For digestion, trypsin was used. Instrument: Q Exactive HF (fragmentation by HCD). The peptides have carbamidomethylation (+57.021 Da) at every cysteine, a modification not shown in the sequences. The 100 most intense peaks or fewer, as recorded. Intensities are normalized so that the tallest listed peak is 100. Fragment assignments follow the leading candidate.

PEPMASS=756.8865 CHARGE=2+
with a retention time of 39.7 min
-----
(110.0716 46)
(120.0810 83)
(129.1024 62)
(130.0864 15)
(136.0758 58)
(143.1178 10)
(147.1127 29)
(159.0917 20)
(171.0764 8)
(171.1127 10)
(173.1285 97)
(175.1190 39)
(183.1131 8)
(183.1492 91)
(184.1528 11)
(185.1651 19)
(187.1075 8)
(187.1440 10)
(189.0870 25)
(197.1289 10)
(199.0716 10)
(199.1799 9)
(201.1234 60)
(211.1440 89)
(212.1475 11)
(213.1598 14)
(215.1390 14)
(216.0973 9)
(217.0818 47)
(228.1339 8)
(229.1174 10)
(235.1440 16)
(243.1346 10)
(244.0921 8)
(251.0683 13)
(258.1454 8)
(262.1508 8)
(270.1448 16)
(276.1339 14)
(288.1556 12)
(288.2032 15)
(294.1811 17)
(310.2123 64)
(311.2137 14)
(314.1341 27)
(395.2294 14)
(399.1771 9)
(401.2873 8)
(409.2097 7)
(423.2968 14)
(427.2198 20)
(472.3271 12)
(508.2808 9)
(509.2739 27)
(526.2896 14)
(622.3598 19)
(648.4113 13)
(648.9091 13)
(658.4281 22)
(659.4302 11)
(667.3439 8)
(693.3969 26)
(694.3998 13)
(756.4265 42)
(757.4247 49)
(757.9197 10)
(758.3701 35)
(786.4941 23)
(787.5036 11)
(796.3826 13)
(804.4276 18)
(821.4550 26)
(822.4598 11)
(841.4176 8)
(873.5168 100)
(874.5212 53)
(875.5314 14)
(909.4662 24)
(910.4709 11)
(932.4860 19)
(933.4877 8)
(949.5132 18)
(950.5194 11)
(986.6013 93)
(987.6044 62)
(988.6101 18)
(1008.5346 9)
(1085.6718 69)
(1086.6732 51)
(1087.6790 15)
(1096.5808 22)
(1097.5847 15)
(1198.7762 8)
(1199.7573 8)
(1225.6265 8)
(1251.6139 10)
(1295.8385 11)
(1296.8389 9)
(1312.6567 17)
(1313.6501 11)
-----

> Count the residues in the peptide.
13 residues.

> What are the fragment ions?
[(147.1127, "y1"), (294.1811, "y2"), (395.2294, "y3"), (509.2739, "y4"), (622.3598, "y5"), (693.3969, "y6"), (821.4550, "y7"), (949.5132, "y8"), (1096.5808, "y9"), (1225.6265, "y10"), (1312.6567, "y11"), (201.1234, "b2"), (288.1556, "b3"), (129.1024, "y1-H2O"), (130.0864, "y1-NH3"), (804.4276, "y7-NH3"), (932.4860, "y8-NH3"), (183.1131, "b2-H2O"), (270.1448, "b3-H2O"), (173.1285, "a2"), (120.0810, "immonium F"), (694.3998, "y6+i"), (822.4598, "y7+i"), (933.4877, "y8-NH3+i"), (950.5194, "y8+i"), (1097.5847, "y9+i"), (1313.6501, "y11+i")]

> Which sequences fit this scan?
SLSEFQQALNTFK
Confidence: 0.99
Runners-up: none
Looks chimeric with: SEPIVLSQSVAILR, 2+, precursor 756.44. Ions: y1 175.1190, b2 217.0818, y2 288.2032, b3 314.1341, y3 401.2873, b4 427.2198, y4 472.3271, b5 526.2896, y6 658.4281, y8 873.5168, y9 986.6013, y10 1085.6718